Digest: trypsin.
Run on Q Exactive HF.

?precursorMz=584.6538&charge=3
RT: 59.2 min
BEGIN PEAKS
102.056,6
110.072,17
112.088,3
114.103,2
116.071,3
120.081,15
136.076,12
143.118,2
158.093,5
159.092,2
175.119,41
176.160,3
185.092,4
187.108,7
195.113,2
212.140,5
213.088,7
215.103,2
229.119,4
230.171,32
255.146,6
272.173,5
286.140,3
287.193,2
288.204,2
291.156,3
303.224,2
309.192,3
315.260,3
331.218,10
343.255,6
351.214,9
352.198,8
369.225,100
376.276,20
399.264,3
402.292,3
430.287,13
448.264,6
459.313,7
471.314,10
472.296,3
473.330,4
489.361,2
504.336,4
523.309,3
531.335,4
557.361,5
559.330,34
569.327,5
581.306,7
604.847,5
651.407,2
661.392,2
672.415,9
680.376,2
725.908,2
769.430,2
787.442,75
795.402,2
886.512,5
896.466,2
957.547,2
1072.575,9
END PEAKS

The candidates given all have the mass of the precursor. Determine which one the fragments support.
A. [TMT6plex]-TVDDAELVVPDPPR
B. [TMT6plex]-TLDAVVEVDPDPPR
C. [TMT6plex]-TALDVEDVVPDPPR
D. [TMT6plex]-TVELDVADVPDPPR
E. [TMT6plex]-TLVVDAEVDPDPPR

Choice D, [TMT6plex]-TVELDVADVPDPPR. Matched fragment ions of the b and y series: 9 for A, 9 for B, 8 for C, 15 for D and 8 for E.

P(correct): 99%
What each peak is:
- imm(E), 102.056
- imm(R-NH3), 112.088
- y1-NH3, 158.093
- y1, 175.119
- internal PD-CO, 185.092
- internal DV-CO, 187.108
- internal PP, 195.113
- internal PD, 213.088
- internal DV, 215.103
- internal VE, 229.119
- intact tag, 230.171
- y2-NH3, 255.146
- y2, 272.173
- internal DVA, 286.140
- y5^2, 291.156
- a1, 303.224
- b1, 331.218
- y3-H2O, 351.214
- y3-NH3, 352.198
- y3, 369.225
- a2, 402.292
- b2, 430.287
- a3, 531.335
- b3, 559.330
- y5, 581.306
- b4, 672.415
- y6, 680.376
- b5-H2O, 769.430
- b5, 787.442
- y7, 795.402
- b6, 886.512
- b7, 957.547
- b8, 1072.575